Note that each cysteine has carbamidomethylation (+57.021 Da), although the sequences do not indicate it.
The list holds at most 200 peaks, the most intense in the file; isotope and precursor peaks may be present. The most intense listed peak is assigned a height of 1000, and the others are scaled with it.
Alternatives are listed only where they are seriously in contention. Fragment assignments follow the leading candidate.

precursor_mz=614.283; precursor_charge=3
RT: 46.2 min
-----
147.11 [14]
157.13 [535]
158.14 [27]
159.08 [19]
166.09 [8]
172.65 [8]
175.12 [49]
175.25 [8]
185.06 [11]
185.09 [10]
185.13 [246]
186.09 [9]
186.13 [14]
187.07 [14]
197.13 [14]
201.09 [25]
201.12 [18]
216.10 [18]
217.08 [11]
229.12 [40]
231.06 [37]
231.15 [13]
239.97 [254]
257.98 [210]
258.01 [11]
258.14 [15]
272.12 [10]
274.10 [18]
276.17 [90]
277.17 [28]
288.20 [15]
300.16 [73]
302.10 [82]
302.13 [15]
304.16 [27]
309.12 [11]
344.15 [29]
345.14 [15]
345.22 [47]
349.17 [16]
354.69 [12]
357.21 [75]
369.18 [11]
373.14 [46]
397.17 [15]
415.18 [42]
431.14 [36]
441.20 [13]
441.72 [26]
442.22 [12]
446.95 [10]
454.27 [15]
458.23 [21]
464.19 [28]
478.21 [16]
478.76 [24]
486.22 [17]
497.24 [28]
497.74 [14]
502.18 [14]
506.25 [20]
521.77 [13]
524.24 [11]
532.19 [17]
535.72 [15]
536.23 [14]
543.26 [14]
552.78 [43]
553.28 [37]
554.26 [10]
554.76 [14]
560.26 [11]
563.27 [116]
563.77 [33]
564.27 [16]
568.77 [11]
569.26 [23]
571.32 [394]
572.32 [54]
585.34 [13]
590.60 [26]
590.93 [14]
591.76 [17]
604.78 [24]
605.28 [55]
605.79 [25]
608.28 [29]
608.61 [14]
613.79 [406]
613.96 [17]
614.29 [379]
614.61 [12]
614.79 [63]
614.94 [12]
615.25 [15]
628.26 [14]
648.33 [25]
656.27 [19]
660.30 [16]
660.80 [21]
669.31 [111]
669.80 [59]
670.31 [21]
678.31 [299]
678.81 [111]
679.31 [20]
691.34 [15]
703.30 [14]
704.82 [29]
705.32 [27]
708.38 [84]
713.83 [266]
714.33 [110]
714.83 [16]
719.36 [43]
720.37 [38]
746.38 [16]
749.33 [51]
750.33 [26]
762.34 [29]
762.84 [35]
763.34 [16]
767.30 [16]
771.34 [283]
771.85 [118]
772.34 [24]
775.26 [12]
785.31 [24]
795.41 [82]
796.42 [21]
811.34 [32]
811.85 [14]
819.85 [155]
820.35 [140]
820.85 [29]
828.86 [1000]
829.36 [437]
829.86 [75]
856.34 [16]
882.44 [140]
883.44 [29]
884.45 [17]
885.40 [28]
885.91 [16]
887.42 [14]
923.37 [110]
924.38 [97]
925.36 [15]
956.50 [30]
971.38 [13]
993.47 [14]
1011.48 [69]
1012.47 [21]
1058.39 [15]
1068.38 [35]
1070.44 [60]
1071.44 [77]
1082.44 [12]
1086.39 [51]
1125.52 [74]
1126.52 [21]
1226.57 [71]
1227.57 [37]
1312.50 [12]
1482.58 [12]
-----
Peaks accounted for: 175.12 y1 +R, 288.20 y2 +I, 345.22 y3 +G, 571.32 y5 +PE, 708.38 y6 +H, 354.69 y6++, 795.41 y7 +S, 882.44 y8 +S, 441.72 y8++, 1011.48 y9 +E, 506.25 y9++, 1125.52 y10 +N, 563.27 y10++, 1226.57 y11 +T, 678.31 y12++ +E, 713.83 y13++ +A, 771.34 y14++ +D, 828.86 y15++ +D, 885.40 y16++ +L, 590.60 y16+++, 185.13 b2 +AL, 300.16 b3 +D, 415.18 b4 +D, 486.22 b5 +A, 993.47 y9-H2O, 497.24 y9-H2O++, 554.26 y10-H2O++, 604.78 y11-H2O++, 669.31 y12-H2O++, 704.82 y13-H2O++, 762.34 y14-H2O++, 762.84 y14-NH3++, 819.85 y15-H2O++, 397.17 b4-H2O, 157.13 a2, 608.28 prec-H2O+++, 159.08 int(DA-CO), 187.07 int(DA), 201.09 int(AE), 201.12 int(LD-CO), 216.10 int(TN), 217.08 int(ES), 229.12 int(LD), 231.06 int(DD), 302.10 int(DDA), 302.13 int(AET), 344.15 int(LDD), 345.14 int(ETN), 431.14 int(DDAE), 158.14 a2 isotope, 186.13 b2 isotope, 442.22 y8++ isotope, 497.74 y9-H2O++ isotope, 563.77 y10++ isotope, 564.27 y10++ 2nd isotope, 572.32 y5 isotope, 590.93 y16+++ isotope, 608.61 prec-H2O+++ isotope, 669.80 y12-H2O++ isotope, 670.31 y12-H2O++ 2nd isotope, 678.81 y12++ isotope, 679.31 y12++ 2nd isotope, 705.32 y13-H2O++ isotope, 714.33 y13++ isotope, 714.83 y13++ 2nd isotope, 763.34 y14-NH3++ isotope, 771.85 y14++ isotope, 772.34 y14++ 2nd isotope, 796.42 y7 isotope, 820.35 y15-H2O++ isotope, 820.85 y15-H2O++ 2nd isotope, 829.36 y15++ isotope, 829.86 y15++ 2nd isotope, 883.44 y8 isotope, 885.91 y16++ isotope, 1012.47 y9 isotope, 1126.52 y10 isotope, 1227.57 y11 isotope
Peptide matches:
1) ALDDAETNESSHPEGIR, 99%
Modifications: none
Elemental formula: C74H117N23O32
Theoretical neutral mass: 1839.8235 Da
Bond coverage: 15 of 16
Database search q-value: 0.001
Measured neutral mass: 1839.827 Da
Order not fixed by the main ion series: P13-E14

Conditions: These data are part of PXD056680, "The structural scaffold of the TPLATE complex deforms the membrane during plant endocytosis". The sample analysed here came from Arabidopsis thaliana. The sample was digested using trypsin.